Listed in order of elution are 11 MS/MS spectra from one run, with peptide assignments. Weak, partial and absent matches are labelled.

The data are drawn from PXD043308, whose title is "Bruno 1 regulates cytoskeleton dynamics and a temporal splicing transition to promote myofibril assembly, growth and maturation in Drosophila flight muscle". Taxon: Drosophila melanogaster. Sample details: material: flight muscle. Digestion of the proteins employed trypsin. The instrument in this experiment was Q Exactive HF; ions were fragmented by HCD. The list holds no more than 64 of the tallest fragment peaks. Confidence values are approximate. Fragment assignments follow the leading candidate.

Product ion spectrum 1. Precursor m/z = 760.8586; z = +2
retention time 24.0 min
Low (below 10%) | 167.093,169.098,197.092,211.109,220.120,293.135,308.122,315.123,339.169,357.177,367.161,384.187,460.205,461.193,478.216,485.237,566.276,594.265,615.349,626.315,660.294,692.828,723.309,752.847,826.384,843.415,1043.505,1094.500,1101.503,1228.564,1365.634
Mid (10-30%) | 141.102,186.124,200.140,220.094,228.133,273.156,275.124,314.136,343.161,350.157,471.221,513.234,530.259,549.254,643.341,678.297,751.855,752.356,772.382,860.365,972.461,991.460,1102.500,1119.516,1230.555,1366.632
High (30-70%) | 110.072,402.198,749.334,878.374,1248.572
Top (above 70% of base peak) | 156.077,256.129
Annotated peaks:
- 110.072: H immonium
- 156.077: y1
- 256.129: b2-NH3
- 273.156: b2
- 275.124: y2-H2O
- 293.135: y2
- 350.157: y3
- 384.187: b3-H2O
- 402.198: b3
- 460.205: y4-H2O
- 461.193: y4-NH3
- 478.216: y4
- 513.234: b4-NH3
- 530.259: b4
- 549.254: y5
- 615.349: a5
- 626.315: b5-NH3
- 643.341: b5
- 678.297: y6
- 749.334: y7
- 751.855: parent-H2O^2+
- 752.356: parent-H2O^2+ isotope
- 772.382: b6
- 826.384: b7-NH3
- 843.415: b7
- 860.365: y8-H2O
- 878.374: y8
- 972.461: b8
- 991.460: y9
- 1043.505: b9
- 1101.503: y10-H2O
- 1102.500: y10-NH3
- 1119.516: y10
- 1230.555: y11-H2O
- 1248.572: y11
- 1365.634: b12
Top hit: SK[Carbamidomethyl]EQLEAEAQGHH
How sure: uncertain, 55%
Could also be: [Carbamidomethyl]-SKEQLEAEAQGHH, outside chance, 15%
The fragments leave the site open.

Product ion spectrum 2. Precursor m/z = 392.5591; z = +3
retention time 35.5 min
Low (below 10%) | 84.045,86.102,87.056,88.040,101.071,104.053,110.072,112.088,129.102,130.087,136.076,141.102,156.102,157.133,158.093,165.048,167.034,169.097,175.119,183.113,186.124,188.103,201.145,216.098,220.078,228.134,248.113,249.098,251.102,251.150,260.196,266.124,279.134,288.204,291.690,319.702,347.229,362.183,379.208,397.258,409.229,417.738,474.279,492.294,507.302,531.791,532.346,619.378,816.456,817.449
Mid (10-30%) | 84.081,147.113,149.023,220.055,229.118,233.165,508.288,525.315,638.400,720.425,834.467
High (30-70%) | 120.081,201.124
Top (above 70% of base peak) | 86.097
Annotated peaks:
- 84.081: K-NH3 immonium
- 86.097: L/I immonium
- 87.056: N immonium
- 88.040: D immonium
- 129.102: y1-H2O
- 130.087: y1-NH3
- 147.113: y1
- 188.103: int(NT-CO)
- 201.124: a2
- 216.098: int(NT)
- 228.134: int(IN)
- 229.118: b2
- 260.196: y2
- 347.229: y3
- 409.229: y7-NH3^2+
- 417.738: y7^2+
- 474.279: y8^2+
- 531.791: y9^2+
- 532.346: y4
- 619.378: y5
- 720.425: y6
- 816.456: y7-H2O
- 834.467: y7
Top hit: IDINTSK[Carbamidomethyl]SLK
How sure: probable, 90%
Modifications: carbamidomethylation on K7 | Monoisotopic mass: 1174.6558 Da | Error: -0.2 ppm | Explained intensity: 54% | Backbone bonds with an ion: 9 of 9 | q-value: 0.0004 | From protein: Succinate dehydrogenase [ubiquinone] iron-sulfur subunit, mitochondrial (SdhB, P21914) | Order not fixed by the main ion series: none

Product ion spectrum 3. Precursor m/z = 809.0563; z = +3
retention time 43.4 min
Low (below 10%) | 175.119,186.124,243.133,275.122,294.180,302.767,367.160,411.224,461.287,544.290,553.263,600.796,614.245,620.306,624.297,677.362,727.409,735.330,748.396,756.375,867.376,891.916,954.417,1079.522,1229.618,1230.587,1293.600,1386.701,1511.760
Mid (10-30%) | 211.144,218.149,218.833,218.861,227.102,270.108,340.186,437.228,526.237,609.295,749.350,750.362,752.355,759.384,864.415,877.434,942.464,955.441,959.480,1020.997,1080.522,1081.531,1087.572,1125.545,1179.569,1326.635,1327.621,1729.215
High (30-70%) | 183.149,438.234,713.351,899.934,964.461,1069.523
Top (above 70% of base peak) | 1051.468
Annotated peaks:
- 183.149: int(PI-CO)
- 211.144: int(PI)
- 218.149: y2
- 227.102: int(EP)
- 243.133: int(IE)
- 270.108: b3-H2O
- 340.186: int(EPI)
- 367.160: b4-H2O
- 411.224: int(PIEA)
- 438.234: y4
- 461.287: int(K[Carbamidomethyl]FK)
- 526.237: y10^2+
- 553.263: y5
- 609.295: b6-H2O
- 614.245: int(PSDQAD)
- 624.297: y6
- 713.351: y19^3+
- 735.330: y7-NH3
- 752.355: y7
- 756.375: y13^2+
- 864.415: y15^2+
- 867.376: y8
- 899.934: y16^2+
- 954.417: y9
- 955.441: y17-H2O^2+
- 964.461: y17^2+
- 1020.997: y18^2+
- 1051.468: y10
- 1069.523: y19^2+
- 1081.531: b10-H2O
- 1125.545: y20-NH3^2+
- 1179.569: y11
- 1326.635: y12
- 1511.760: y13
Top hit: GTEPIEASEK[Carbamidomethyl]FKPSDQADGYAK
How sure: probable, 90%
Modifications: carbamidomethylation on K10 | Monoisotopic mass: 2424.1445 Da | Error: +1.1 ppm | Explained intensity: 70% | Backbone bonds with an ion: 16 of 21 | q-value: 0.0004 | From protein: Stretchin-Mlck, isoform U (Strn-Mlck, A0A0B4KG35) | Order not fixed by the main ion series: G1-E3, S8-E9, G19-Y20, A21-K22

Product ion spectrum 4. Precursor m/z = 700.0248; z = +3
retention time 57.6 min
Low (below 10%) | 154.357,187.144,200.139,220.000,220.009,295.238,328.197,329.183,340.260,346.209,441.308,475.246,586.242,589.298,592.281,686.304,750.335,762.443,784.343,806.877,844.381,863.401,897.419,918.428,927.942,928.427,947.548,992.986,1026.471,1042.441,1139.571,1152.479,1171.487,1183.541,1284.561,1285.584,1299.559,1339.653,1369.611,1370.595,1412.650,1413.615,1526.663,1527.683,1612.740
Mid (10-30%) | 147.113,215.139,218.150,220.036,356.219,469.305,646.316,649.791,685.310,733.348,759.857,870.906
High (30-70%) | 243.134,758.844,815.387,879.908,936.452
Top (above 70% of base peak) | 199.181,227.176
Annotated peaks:
- 147.113: y1
- 199.181: a2
- 200.139: y2-H2O
- 215.139: int(IE-CO)
- 218.150: y2
- 227.176: b2
- 243.134: int(IE)
- 328.197: y3-H2O
- 329.183: y3-NH3
- 340.260: b3
- 346.209: y3
- 356.219: int(LIE)
- 441.308: a4
- 469.305: b4
- 589.298: y6
- 592.281: y12^2+
- 646.316: y7
- 649.791: y13^2+
- 685.310: y14^2+
- 733.348: y8
- 750.335: y15-NH3^2+
- 758.844: y15^2+
- 806.877: y16-NH3^2+
- 815.387: y16^2+
- 844.381: y9-NH3
- 870.906: y17-H2O^2+
- 879.908: y17^2+
- 918.428: y10
- 927.942: y18-NH3^2+
- 936.452: y18^2+
- 992.986: y19^2+
- 1183.541: y12
- 1369.611: y14
- 1612.740: y16-NH3
Top hit: LLIEIFADH[Carbamidomethyl]AGQSGGGEQAK
How sure: favoured, 75%

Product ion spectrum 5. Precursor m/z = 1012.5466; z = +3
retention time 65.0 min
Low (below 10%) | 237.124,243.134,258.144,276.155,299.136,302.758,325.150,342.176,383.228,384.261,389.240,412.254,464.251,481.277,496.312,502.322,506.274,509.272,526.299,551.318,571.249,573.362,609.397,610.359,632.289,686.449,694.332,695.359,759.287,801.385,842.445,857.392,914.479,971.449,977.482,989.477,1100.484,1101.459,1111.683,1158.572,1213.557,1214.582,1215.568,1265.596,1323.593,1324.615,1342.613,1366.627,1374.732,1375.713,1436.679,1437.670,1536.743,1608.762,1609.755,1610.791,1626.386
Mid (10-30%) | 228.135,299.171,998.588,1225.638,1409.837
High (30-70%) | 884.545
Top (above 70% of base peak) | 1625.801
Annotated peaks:
- 258.144: y2-H2O
- 276.155: y2
- 299.136: b4
- 299.171: int(ALN)
- 342.176: int(NLN)
- 383.228: int(PTLA)
- 389.240: y3
- 412.254: int(ALNL)
- 496.312: int(PTLAL)
- 502.322: y4
- 573.362: y5
- 609.397: int(PTLALI)
- 686.449: y6
- 884.545: y8
- 998.588: y9
- 1111.683: y10
- 1409.837: y13
Top hit: GSPGEGIDAVDLGDALRALNLNPTLALIEK isolated at M+3
How sure: uncertain, 60%
Could also be: GSPGEGIDAVDLGDALRALN[Deamidated]LNPTLALIEK isolated at M+2, outside chance, 30%
Either deamidation, or the instrument picked a heavier isotope.

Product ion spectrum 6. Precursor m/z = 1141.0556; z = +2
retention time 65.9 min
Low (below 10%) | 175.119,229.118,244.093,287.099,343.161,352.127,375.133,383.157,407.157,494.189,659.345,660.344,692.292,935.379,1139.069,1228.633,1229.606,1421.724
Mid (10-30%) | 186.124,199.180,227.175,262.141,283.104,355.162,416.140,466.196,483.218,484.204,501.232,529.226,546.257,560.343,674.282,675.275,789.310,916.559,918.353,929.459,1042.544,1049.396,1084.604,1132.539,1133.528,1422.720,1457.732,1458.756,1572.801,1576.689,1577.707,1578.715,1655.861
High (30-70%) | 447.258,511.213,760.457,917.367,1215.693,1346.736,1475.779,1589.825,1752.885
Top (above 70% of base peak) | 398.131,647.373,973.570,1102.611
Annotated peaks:
- 229.118: int(DL)
- 244.093: int(NE)
- 262.141: y2
- 283.104: b3-H2O
- 287.099: int(GND)
- 343.161: int(NDL)
- 375.133: int(NEM)
- 398.131: b4-H2O
- 407.157: int(YNE)
- 416.140: b4
- 447.258: y3
- 501.232: a5
- 511.213: b5-H2O
- 529.226: b5
- 560.343: y4
- 647.373: y5
- 674.282: b6-H2O
- 692.292: b6
- 760.457: y6
- 789.310: b7-NH3
- 917.367: b8-H2O
- 918.353: b8-NH3
- 935.379: b8
- 973.570: y9
- 1049.396: b9-NH3
- 1084.604: y10-H2O
- 1102.611: y10
- 1132.539: parent-NH3^2+
- 1215.693: y11
- 1346.736: y12
- 1458.756: y13-NH3
- 1475.779: y13
- 1572.801: y14-NH3
- 1589.825: y14
- 1752.885: y15
Top hit: EGNDLYNEMIEGGVISLK[Carbamidomethyl]DK
How sure: favoured, 75%

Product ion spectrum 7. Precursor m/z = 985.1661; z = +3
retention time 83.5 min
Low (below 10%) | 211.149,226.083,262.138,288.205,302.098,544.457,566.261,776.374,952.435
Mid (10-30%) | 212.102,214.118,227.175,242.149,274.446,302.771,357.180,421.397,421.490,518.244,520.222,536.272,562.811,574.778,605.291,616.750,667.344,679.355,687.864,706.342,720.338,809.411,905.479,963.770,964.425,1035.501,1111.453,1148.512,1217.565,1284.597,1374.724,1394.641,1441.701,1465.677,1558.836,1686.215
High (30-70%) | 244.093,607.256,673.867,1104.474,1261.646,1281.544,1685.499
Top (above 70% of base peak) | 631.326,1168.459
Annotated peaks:
- 212.102: y3^2+
- 566.261: b11-NH3^2+
- 574.778: b11^2+
- 631.326: y10^2+
- 679.355: y11-NH3^2+
- 687.864: y11^2+
- 1148.512: b11
- 1261.646: y10
- 1374.724: y11
- 1394.641: b26-NH3^2+
Top hit: LASMDTASNRTAASEALNLQQKLNEM[Oxidation]K isolated at M+2
How sure: outside chance, 30%

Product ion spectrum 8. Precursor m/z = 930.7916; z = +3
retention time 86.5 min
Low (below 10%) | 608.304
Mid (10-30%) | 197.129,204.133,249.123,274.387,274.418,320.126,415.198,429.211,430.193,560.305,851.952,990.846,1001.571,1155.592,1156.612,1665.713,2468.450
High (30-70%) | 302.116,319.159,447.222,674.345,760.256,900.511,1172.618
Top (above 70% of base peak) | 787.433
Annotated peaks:
- 204.133: y2
- 249.123: int(TF)
- 319.159: y3
- 429.211: y4-H2O
- 430.193: y4-NH3
- 447.222: y4
- 560.305: y5
- 674.345: y6
- 787.433: y7
- 900.511: y8
- 1001.571: y9
- 1155.592: y11-NH3
- 1172.618: y11
Top hit: TSM[Oxidation]LTFFNQTSDDLGNTILNLQDGK isolated at M+1
How sure: probable, 85%
Modifications: oxidation on M3 | Monoisotopic mass: 2788.3225 Da | Explained intensity: 66% | Backbone bonds with an ion: 9 of 24 | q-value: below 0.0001 | From protein: Ryanodine receptor (RyR, Q24498) | Order not fixed by the main ion series: T1-L14, G15-N16, G24-K25

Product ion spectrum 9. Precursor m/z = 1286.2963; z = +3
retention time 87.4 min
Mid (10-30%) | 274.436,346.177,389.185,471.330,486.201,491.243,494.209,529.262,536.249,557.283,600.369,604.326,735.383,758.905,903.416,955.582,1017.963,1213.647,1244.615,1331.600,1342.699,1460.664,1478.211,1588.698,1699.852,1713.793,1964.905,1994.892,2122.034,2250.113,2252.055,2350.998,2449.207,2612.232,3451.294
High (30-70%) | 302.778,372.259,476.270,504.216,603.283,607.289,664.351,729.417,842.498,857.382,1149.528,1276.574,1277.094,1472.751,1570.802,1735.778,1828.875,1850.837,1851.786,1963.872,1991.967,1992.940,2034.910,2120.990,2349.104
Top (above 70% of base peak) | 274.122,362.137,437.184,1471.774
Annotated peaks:
- 362.137: int(VM[Oxidation]D)
- 372.259: y3
- 389.185: b4
- 471.330: y4
- 486.201: b5-H2O
- 504.216: b5
- 600.369: y5
- 603.283: b6
- 729.417: y6
- 842.498: y7
- 903.416: b9
- 955.582: y8
- 1213.647: y10
- 1244.615: b12
- 1342.699: y11
- 1471.774: y12
- 1570.802: y13
- 1699.852: y14
- 1828.875: y15
- 1991.967: y16
- 2120.990: y17
- 2349.104: y19
Top hit: AAVM[Oxidation]DVSNVEVIYVVEEYEEVEEEEIIEEVKPK isolated at M+2
How sure: secure, 99%
Modifications: oxidation on M4 | Monoisotopic mass: 3853.8595 Da | Explained intensity: 38% | Backbone bonds with an ion: 20 of 32 | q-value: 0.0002 | From protein: Stretchin-Mlck, isoform R (Strn-Mlck, A1ZA73) | Order not fixed by the main ion series: A1-M4, S7-V9, E10-I12, Y13-V14, V15-E16, K31-K33

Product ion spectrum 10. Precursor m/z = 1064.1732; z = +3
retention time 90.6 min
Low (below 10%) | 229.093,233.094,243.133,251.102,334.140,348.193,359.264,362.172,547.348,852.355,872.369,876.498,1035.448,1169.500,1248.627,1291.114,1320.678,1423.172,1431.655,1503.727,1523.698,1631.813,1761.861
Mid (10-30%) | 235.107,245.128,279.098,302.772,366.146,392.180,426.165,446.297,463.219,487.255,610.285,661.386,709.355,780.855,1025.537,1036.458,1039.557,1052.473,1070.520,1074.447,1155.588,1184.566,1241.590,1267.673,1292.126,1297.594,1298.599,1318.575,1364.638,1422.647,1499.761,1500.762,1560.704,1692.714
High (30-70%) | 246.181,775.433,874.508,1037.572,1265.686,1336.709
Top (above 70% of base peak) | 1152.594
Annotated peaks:
- 229.093: int(NN)
- 235.107: int(YA)
- 243.133: int(IE)
- 245.128: int(PF)
- 246.181: y2
- 251.102: int(YD-CO)
- 279.098: int(YD)
- 348.193: b3
- 359.264: y3
- 362.172: int(DFV)
- 366.146: int(MYA)
- 392.180: int(LYD)
- 426.165: int(YDF)
- 446.297: y4
- 463.219: b4
- 487.255: int(PFIE)
- 547.348: y5
- 610.285: b5
- 661.386: y6
- 709.355: b6
- 775.433: y7
- 874.508: y8
- 1037.572: y9
- 1074.447: b9
- 1152.594: y10
- 1241.590: y21^2+
- 1248.627: y11-NH3
- 1265.686: y11
- 1291.114: y22^2+
- 1318.575: b11
- 1336.709: y12
- 1364.638: y23^2+
- 1431.655: b12
- 1499.761: y13
- 1500.762: y13 isotope
- 1560.704: b13
Top hit: ALYDFVDNNPFIEMYAIDYVNNTSIVK and a sodium ion in place of a proton (+21.982 Da), position not fixed by the fragments
How sure: probable, 90%
From protein: GM14349p (anon-WO0153538.36, Q9VAC1)

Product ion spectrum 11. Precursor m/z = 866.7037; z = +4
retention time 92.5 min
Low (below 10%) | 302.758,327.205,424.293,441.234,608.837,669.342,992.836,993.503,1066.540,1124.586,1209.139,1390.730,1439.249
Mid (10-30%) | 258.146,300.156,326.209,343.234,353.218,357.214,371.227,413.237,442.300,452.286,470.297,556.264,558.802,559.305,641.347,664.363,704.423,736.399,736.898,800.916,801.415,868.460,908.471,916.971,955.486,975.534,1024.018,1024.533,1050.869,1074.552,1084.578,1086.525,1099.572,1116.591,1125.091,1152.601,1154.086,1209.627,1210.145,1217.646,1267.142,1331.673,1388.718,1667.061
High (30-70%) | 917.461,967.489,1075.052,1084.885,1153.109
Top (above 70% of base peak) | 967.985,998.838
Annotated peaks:
- 258.146: int(TGV)
- 343.234: a4
- 353.218: b4-H2O
- 371.227: b4
- 442.300: a5
- 452.286: b5-H2O
- 470.297: b5
- 558.802: y8^2+
- 559.305: y8^2+ isotope
- 704.423: y5
- 736.399: y11^2+
- 736.898: y11^2+ isotope
- 800.916: y12^2+
- 801.415: y12^2+ isotope
- 916.971: y14^2+
- 967.489: y15^2+
- 967.985: y15^2+ isotope
- 998.838: y25^3+
- 1024.018: y16^2+
- 1050.869: y27^3+
- 1074.552: y17^2+
- 1075.052: y17^2+ isotope
- 1099.572: y8-NH3
- 1116.591: y8
- 1152.601: y19^2+
- 1209.139: y20^2+
- 1217.646: b12
Top hit: VLTGVPTLEDLGVTLTTMEQQVPWELRPYR + a sodium ion in place of a proton (+21.982 Da) (site open)
How sure: uncertain, 40%